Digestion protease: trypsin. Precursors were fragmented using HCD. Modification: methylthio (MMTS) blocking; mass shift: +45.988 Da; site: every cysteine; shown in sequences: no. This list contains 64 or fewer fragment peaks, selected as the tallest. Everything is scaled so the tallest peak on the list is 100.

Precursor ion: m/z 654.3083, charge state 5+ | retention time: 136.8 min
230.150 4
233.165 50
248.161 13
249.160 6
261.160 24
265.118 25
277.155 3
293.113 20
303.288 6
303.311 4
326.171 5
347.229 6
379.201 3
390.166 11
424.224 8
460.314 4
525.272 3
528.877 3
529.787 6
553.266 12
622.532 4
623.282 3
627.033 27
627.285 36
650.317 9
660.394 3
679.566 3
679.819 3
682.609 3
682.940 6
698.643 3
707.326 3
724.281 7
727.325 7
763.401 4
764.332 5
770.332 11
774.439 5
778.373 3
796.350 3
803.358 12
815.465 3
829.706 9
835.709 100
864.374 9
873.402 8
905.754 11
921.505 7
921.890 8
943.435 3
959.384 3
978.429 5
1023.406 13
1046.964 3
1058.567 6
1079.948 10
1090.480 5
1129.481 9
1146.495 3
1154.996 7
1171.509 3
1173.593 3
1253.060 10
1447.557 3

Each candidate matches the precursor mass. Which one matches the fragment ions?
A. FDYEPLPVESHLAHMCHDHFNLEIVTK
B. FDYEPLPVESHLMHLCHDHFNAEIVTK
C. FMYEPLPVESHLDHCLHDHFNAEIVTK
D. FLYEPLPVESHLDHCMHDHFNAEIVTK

Best fit: D

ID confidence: firm, 99%
Marked peaks: y2 at 248.16 | y3 at 347.23 | y4 at 460.31 | y6 at 660.39 | y7 at 774.44 | y8 at 921.51 | y9 at 1058.57 | y9 2+ at 529.79 | y10 at 1173.59 | y14 2+ at 864.37 | y15 2+ at 921.89 | y16 2+ at 978.43 | y17 2+ at 1046.96 | y18 2+ at 1090.48 | y18 3+ at 727.33 | y19 2+ at 1155.00 | y19 3+ at 770.33 | y20 3+ at 803.36 | y21 2+ at 1253.06 | y21 3+ at 835.71 | y22 3+ at 873.40 | y23 3+ at 905.75 | b2 at 261.16 | b3 at 424.22 | b4 at 553.27 | b5 at 650.32 | b6 at 763.40 | y2-H2O at 230.15 | y19-NH3 2+ at 1146.50 | a2 at 233.17 | a4 at 525.27 | int(LY-CO) at 249.16 | int(YE-CO) at 265.12 | int(LY) at 277.16 | int(YE) at 293.11 | int(PVE) at 326.17 | int(YEP) at 390.17